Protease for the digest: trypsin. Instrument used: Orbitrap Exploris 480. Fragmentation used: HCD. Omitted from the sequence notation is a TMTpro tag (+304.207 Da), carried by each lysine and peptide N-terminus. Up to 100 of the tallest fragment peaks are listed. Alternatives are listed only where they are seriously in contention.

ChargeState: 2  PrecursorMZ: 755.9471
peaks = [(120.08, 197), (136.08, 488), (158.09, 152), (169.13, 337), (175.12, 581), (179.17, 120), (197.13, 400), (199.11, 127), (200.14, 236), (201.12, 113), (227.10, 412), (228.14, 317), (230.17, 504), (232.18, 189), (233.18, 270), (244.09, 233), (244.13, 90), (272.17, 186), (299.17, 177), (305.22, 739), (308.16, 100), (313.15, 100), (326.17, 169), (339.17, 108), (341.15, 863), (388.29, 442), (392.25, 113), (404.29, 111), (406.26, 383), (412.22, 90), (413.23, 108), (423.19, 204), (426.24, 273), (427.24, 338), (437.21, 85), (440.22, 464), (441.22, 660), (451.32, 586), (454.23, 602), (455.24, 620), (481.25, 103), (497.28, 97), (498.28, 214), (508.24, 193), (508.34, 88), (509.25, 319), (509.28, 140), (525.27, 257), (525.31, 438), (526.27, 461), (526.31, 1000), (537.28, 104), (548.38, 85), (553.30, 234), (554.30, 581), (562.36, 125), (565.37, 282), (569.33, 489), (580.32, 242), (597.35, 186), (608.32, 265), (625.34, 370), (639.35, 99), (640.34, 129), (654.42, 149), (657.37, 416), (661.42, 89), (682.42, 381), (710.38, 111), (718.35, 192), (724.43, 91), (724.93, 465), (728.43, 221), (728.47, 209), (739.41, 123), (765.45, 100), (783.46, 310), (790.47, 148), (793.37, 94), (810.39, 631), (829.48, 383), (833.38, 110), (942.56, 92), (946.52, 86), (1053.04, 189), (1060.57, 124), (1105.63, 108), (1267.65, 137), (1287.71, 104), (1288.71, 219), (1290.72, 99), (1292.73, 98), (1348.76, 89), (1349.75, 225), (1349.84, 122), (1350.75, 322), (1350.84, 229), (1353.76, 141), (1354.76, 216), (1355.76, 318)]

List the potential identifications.
  TYITYNK (confidence 0.99)

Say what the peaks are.
136.08 [imm(Y)], 305.22 [intact tag], 406.26 [b1], 451.32 [y1], 565.37 [y2], 569.33 [b2], 654.42 [a3], 682.42 [b3], 728.43 [y3], 765.45 [b4-H2O], 783.46 [b4], 829.48 [y4], 942.56 [y5], 946.52 [b5], 1060.57 [b6], 1105.63 [y6]

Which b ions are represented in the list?
b1, b2, b3, b4, b5 and b6.

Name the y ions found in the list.
y1, y2, y3, y4, y5 and y6.

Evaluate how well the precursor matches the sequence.
The expected m/z is 755.9417, making the error +7.2 ppm.

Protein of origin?
VPS10 domain-containing receptor SorCS3 (Sorcs3, Q8VI51), residues 511 to 517.